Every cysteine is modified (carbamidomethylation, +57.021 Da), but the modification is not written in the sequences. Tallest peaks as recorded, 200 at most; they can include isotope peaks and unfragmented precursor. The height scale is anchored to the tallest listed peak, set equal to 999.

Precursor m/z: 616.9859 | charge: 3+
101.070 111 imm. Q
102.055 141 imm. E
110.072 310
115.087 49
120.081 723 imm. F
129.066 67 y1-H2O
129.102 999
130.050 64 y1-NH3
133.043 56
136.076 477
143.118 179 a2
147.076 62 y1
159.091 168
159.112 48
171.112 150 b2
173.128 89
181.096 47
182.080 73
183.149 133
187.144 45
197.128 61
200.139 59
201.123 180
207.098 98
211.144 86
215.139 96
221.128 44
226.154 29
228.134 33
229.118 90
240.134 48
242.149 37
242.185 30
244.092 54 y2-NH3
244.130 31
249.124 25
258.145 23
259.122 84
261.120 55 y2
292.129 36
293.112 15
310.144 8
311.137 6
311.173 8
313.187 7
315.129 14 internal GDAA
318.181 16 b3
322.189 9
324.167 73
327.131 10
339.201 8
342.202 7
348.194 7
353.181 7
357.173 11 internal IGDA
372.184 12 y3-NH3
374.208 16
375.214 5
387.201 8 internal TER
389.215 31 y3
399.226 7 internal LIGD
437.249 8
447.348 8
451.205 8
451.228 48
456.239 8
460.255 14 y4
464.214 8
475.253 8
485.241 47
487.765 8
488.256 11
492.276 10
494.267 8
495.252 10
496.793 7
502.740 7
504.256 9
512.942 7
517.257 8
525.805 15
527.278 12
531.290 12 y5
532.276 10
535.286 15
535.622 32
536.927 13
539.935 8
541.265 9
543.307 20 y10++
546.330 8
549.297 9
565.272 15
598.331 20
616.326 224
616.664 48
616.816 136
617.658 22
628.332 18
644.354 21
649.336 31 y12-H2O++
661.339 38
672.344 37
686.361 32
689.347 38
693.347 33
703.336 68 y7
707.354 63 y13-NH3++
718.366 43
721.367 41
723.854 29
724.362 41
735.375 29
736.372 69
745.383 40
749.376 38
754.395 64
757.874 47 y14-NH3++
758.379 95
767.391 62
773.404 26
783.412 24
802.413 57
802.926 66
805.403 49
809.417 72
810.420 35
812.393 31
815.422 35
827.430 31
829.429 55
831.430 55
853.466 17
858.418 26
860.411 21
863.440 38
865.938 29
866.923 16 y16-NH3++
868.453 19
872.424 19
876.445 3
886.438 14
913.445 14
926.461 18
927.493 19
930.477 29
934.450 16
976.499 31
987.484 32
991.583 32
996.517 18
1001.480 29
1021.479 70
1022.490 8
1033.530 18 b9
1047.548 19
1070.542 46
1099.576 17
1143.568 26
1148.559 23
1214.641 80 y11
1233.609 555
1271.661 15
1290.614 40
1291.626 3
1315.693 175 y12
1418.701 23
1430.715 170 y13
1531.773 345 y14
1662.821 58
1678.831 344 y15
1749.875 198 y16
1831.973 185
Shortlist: {"VAFTDTERLIGDAAKNQ": "very strong, 99%"}
Modified residues: none | Precursor mass error: -1.0 ppm | Share of listed intensity explained: 31% | Observed mass: 1847.936 Da | Stretches of unproven order: R8-L9, G11-D12

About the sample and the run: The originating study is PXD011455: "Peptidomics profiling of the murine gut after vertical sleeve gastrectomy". The sample analysed here came from Mus musculus. Sample conditions: extract: 80% acetonitrile supernatant, HLB solid phase extraction, reduced and alkylated peptides. Peptides analyzed as is, no protease digest. What were the spectra measured on? Q Exactive.